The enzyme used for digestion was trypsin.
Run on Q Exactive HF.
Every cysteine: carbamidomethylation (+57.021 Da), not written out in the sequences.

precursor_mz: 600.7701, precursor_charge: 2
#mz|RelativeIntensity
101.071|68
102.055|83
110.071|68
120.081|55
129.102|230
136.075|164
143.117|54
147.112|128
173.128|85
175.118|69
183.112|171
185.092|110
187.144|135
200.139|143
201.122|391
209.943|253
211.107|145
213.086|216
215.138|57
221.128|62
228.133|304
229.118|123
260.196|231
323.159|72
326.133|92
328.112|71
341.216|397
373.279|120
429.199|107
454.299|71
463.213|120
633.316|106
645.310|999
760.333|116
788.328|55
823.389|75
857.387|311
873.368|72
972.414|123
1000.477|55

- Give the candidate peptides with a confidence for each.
    EVDPDPNQMR	0.99

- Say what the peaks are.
  101.071 -> imm(Q), 102.055 -> a1, 175.118 -> y1, 185.092 -> int(DP-CO), 201.122 -> a2, 211.107 -> b2-H2O, 213.086 -> int(DP), 229.118 -> b2, 323.159 -> y5²⁺, 326.133 -> b3-H2O, 328.112 -> int(DPD), 429.199 -> y7²⁺, 645.310 -> y5, 760.333 -> y6, 857.387 -> y7, 972.414 -> y8